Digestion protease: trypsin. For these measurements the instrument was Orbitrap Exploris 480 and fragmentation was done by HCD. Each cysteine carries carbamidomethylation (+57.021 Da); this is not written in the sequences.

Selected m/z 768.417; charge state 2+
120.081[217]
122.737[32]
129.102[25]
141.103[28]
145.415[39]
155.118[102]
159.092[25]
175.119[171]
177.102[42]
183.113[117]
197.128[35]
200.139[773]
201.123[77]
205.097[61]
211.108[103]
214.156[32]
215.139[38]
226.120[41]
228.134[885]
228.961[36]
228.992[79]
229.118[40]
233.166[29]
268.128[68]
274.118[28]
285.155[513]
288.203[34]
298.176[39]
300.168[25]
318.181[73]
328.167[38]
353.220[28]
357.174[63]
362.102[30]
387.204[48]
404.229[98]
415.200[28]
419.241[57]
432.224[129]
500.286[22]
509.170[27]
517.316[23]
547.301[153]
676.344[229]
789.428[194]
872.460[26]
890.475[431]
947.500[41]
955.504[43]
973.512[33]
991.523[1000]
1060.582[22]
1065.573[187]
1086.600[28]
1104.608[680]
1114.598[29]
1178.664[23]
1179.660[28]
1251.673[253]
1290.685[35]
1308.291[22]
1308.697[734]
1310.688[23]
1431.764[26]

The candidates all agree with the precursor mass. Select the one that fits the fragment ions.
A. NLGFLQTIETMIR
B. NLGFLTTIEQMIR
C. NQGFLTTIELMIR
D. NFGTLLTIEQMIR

B - NLGFLTTIEQMIR. Matches (b and y ions) = 10 for A, 14 for B, 3 for C and 7 for D.

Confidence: 0.99
Fragment matches: 991.523: y8 | 228.134: b2 | 200.139: a2 | 1308.697: y11 | 1104.608: y9 | 285.155: b3 | 890.475: y7 | 1251.673: y10 | 676.344: y5 | 120.081: immonium F | 789.428: y6 | 175.119: y1 | 547.301: y4 | 432.224: b4 | 211.108: b2-NH3 | 404.229: a4 | 318.181: internal-LGF | 268.128: b3-NH3 | 205.097: internal-GF | 419.241: y3 | 177.102: internal-GF-CO | 215.139: internal-LT | 197.128: internal-LT-H2O | 1290.685: y11-H2O | 288.203: y2 | 973.512: y8-H2O | 1086.600: y9-H2O | 415.200: b4-NH3 | 872.460: y7-H2O